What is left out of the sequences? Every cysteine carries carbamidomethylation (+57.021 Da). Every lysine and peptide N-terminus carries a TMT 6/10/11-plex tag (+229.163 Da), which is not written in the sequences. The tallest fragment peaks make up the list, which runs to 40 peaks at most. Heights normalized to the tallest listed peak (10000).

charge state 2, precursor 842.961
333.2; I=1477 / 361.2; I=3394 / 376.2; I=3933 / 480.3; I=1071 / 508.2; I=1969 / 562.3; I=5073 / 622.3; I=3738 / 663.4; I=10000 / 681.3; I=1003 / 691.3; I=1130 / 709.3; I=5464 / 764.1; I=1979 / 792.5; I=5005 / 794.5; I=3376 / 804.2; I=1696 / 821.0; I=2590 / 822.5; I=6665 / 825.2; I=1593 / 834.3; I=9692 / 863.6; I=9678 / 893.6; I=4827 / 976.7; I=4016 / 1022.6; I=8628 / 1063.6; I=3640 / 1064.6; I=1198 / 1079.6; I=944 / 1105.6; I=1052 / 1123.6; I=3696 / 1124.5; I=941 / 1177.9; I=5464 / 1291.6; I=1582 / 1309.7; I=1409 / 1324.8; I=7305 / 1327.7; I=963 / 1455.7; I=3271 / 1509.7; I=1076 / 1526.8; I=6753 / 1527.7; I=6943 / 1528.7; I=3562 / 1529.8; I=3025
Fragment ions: [(663.4, "y(3)"), (834.3, "p-H2O²⁺"), (863.6, "y(5)"), (1022.6, "b(7)"), (1324.8, "y(9)"), (822.5, "b(5)"), (709.3, "b(4)"), (1177.9, "y(8)"), (562.3, "y(2)"), (792.5, "y(4)"), (893.6, "b(6)"), (976.7, "y(6)"), (376.2, "y(1)"), (622.3, "b(3)"), (1123.6, "b(8)"), (1063.6, "y(7)"), (361.2, "b(1)"), (508.2, "b(2)"), (1291.6, "b(9)-H2O"), (333.2, "a(1)"), (1309.7, "b(9)"), (1064.6, "y(7) iso1"), (691.3, "b(4)-H2O"), (480.3, "a(2)"), (1105.6, "b(8)-H2O"), (681.3, "a(4)"), (1124.5, "b(8) iso1")]
Sequences that fit:
- MFNSIAETWK (99%)
Bonds covered: 9 of 9
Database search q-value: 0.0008
Taxon: Homo sapiens
Observed mass: 1683.907 Da
Stretches of unproven order: none

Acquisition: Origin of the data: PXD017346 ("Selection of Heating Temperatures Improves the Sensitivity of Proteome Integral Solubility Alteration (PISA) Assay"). Sample organism: Homo sapiens. Sample details: material: cell line lysate. Proteins were subjected to digestion with trypsin. The instrument in this experiment was Orbitrap Fusion; ions were fragmented by CID. Fragments were measured at unit resolution, so match them within 0.5 m/z.